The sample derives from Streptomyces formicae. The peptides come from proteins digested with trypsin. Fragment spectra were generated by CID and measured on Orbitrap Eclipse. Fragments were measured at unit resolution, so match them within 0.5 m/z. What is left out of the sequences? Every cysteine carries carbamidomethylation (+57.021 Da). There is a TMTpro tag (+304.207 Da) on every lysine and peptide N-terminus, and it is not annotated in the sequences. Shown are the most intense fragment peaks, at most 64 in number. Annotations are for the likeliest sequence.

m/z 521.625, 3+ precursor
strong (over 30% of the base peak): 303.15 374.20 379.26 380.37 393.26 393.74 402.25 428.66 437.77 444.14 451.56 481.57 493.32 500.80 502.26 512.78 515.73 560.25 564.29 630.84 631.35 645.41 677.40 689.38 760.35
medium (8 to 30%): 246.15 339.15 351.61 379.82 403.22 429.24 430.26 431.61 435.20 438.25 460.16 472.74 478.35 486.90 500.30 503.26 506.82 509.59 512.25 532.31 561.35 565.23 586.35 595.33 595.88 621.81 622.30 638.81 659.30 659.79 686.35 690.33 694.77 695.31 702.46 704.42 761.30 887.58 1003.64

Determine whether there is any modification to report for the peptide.
No modification to report.

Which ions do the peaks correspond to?
y2 246.15
y3 303.15
y4 374.20
y5 560.25
y6 689.38
y7 760.35
y8++ 430.26
b4 704.42
b6++ 437.77
b7 1003.64
b7++ 502.26
b8++ 595.33
b9++ 630.84
b10++ 659.30
b11++ 695.31
b7-H2O++ 493.32
b9-H2O++ 621.81
b3-NH3 or b8-H2O++ 586.35
parent-H2O+++ 515.73
y5 isotope 561.35
y6 isotope 690.33
y7 isotope 761.30

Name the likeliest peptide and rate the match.
QLGTVAEWAGAR
P(correct): 0.99
Next best: none

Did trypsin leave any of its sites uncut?
No site was missed.

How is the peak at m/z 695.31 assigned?
Peak m/z 695.31 -> b11++: the first 11 residues (QLGTVAEWAGA), charge 2+.

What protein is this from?
Formiminoglutamic iminohydrolase (KY5_3256c, A0A291QA06), residues 222 to 233.

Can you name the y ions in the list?
y2, y3, y4, y5, y6, y7 and y8.